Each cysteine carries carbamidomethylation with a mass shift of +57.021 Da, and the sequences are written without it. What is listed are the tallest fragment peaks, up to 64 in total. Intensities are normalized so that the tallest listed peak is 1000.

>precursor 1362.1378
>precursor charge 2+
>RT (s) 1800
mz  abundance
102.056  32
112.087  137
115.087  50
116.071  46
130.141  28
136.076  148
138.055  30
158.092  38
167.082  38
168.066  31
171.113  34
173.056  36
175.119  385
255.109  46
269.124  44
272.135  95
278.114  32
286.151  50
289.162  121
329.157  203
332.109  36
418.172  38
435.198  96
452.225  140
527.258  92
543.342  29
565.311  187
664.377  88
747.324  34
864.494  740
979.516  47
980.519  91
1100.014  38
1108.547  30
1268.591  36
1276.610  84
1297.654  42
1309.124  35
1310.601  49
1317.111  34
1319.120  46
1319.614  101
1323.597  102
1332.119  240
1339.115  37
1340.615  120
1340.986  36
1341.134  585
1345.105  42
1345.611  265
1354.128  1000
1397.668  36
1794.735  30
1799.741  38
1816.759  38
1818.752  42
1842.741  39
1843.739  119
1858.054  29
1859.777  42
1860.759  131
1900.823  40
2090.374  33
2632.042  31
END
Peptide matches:
1) [+43.0058]-ERPTPSLNNNCTTSEDSLVLYNR (99%)
Modifications: carbamylation on the N-terminus
Molecular formula: C111H179N35O43S
Share of listed intensity explained: 40%
Bond coverage: 10 of 22
From protein: Bifunctional glutamate/proline--tRNA ligase (EPRS1, P07814)
Precursor neutral mass: 2722.261 Da
Residues whose order the peaks leave open: P3-T4, P5-E15, S17-L18
Peaks accounted for: 102.056 [immonium E]; 112.087 [immonium R-NH3]; 136.076 [immonium Y]; 158.092 [y1-NH3]; 173.056 [b1]; 175.119 [y1]; 272.135 [y2-NH3]; 289.162 [y2]; 329.157 [b2]; 332.109 [int. SED]; 435.198 [y3-NH3]; 452.225 [y3]; 527.258 [b4]; 565.311 [y4]; 664.377 [y5]; 864.494 [y7]; 979.516 [y8]; 1842.741 [b16-NH3]; 1859.777 [b16]

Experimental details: The sample is from Homo sapiens. Experimental condition: strain: U1810; material: lung cancer cell line cells; time: 32 h after transfection; method: TMT-10plex, HiRIEF, Q Exactive. The proteins had been digested by trypsin. The fragmentation method was HCD.